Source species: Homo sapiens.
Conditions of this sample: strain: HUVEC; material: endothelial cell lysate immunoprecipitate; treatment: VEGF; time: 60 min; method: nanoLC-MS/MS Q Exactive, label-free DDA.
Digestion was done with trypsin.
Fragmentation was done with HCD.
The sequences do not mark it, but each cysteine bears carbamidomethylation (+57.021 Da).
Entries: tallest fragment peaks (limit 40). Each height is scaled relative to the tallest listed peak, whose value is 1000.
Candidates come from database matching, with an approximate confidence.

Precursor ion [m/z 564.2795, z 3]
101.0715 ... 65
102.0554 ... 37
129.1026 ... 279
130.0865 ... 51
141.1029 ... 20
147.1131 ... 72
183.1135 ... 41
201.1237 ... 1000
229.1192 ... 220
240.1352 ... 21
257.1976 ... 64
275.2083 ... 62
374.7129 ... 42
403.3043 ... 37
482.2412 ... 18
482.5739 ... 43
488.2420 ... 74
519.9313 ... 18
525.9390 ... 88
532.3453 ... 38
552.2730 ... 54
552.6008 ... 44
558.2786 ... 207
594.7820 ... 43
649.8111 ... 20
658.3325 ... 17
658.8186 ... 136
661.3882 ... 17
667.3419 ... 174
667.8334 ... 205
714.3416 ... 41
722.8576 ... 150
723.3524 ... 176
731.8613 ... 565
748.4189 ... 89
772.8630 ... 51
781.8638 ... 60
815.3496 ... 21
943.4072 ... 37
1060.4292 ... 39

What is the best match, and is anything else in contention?
1. DLQ[+0.9840]GRDEQSEEKKK (prob. 90%)
2. DLQGRDEQ[+0.9840]SEEKKK (prob. 10%)
The site of the modification is ambiguous.

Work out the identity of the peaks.
201.1237 (a2), 731.8613 (y12++), 129.1026 (y1-H2O), 229.1192 (b2), 558.2786 (parent-H2O+++), 723.3524 (y12-NH3++), 667.3419 (y11++), 722.8576 (y12-H2O++), 658.8186 (y11-NH3++), 748.4189 (y6), 525.9390 (y13+++), 488.2420 (y12+++), 147.1131 (y1), 101.0715 (Imm-Q), 257.1976 (y2-H2O), 275.2083 (y2), 130.0865 (y1-NH3), 772.8630 (b13++), 374.7129 (y6++), 532.3453 (y4), 403.3043 (y3), 943.4072 (b8), 102.0554 (Imm-E), 815.3496 (b7), 658.3325 (y11-H2O++), 661.3882 (y5)